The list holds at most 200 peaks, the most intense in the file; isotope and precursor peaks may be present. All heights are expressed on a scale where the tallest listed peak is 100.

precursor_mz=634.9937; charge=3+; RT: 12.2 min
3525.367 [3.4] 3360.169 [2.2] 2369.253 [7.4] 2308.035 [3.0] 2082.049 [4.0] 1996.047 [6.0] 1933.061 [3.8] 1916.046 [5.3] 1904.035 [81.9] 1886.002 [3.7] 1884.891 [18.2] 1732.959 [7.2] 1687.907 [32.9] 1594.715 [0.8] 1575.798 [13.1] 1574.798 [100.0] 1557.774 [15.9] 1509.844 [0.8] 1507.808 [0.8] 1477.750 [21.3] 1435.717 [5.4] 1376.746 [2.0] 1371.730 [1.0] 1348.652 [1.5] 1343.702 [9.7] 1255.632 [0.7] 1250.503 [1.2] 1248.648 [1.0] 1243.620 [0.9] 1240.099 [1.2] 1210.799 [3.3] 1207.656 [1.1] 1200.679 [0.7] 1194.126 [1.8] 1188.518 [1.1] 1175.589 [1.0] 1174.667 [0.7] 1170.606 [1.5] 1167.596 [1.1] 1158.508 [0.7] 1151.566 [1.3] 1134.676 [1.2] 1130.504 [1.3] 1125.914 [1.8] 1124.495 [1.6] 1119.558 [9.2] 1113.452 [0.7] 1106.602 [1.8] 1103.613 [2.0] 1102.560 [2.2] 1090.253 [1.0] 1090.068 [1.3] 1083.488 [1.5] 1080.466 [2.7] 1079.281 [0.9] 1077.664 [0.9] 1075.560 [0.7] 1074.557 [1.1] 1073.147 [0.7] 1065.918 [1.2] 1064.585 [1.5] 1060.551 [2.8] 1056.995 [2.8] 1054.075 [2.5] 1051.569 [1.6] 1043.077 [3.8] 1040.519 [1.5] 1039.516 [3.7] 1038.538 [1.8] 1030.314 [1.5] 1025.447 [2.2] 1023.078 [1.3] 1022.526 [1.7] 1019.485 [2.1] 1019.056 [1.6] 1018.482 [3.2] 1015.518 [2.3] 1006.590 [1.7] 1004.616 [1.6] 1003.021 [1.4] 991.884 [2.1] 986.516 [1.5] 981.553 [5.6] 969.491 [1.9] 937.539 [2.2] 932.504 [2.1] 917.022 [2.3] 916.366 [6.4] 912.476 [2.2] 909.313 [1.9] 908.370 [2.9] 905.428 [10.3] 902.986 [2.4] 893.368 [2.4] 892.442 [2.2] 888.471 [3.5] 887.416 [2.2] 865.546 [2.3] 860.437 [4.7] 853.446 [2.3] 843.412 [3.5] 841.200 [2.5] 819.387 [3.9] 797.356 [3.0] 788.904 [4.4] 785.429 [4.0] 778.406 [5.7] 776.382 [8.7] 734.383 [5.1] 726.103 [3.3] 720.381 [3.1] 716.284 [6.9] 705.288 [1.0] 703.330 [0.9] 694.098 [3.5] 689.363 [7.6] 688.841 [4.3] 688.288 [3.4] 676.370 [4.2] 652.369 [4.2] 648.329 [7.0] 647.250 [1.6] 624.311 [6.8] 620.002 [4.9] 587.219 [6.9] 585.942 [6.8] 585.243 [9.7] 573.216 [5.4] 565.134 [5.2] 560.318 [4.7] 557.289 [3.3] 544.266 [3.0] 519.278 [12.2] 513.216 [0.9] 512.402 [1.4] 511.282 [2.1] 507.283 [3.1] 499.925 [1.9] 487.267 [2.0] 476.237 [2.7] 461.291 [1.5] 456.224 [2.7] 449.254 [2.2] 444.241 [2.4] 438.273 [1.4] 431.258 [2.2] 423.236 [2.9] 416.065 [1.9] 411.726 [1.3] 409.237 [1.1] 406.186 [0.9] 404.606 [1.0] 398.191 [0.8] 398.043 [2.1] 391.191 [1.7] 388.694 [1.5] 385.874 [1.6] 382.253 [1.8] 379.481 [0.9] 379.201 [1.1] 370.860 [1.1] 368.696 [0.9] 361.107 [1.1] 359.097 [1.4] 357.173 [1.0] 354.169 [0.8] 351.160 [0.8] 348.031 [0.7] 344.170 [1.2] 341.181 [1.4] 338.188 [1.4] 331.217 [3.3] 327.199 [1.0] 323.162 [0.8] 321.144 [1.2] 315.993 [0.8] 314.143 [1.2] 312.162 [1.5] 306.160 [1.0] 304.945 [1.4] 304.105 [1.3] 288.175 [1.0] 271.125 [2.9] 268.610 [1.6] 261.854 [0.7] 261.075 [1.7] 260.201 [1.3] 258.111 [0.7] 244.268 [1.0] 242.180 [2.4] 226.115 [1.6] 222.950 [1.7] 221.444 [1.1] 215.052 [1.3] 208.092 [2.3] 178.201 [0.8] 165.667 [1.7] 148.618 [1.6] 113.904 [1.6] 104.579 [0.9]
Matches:
- NTLPTKETIEQEKRSE [99%]
Chemical formula: C79H135N23O31 | Monoisotopic mass: 1901.9694 Da | Error: -5.3 ppm | Bond coverage: 10 of 15 | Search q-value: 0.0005 | Organism: Mus musculus | Neutral mass: 1901.959 Da
Fragment matches:
PTK internal 327.199
y6(2+) 388.694
y3 391.191
y4 519.278
PTKET internal 557.289
y5 648.329
y11(2+) 688.841
y6 776.382
y7-18 887.416
y7 905.428
y9 1119.558
b11 1255.632
y12 1477.750
y13-17 1557.774
y13 1574.798
y13 isotope 1575.798
y14 1687.907

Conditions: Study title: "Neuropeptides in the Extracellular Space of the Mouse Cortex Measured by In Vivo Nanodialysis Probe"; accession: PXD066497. The sample was sourced from Mus musculus. These are peptides measured without any protease digest. Acquisition instrument: timsTOF Pro.